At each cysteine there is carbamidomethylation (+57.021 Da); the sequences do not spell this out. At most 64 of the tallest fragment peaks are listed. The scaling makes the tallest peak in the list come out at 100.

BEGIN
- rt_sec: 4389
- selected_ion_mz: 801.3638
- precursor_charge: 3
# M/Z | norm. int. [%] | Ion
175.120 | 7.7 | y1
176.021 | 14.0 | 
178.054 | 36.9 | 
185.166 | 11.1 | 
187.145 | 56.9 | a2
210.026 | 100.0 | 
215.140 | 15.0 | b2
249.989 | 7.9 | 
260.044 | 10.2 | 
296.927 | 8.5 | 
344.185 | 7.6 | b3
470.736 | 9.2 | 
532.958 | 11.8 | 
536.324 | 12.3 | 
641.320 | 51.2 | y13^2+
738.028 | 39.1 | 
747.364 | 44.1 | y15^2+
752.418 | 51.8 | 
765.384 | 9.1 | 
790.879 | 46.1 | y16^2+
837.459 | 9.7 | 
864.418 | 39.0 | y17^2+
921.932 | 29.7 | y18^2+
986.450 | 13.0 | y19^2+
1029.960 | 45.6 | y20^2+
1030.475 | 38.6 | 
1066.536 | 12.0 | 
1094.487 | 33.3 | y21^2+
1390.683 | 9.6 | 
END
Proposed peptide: TLESEDFSPDGGPARPGEADQAR, 90%
PTMs: none | Molecular formula: C99H152N30O40 | Monoisotopic mass: 2401.0782 Da | Error: -3.6 ppm | Matched intensity: 50% | Backbone bonds with an ion: 9 of 22

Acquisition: Proteins were proteolysed with trypsin. MS used: Q Exactive.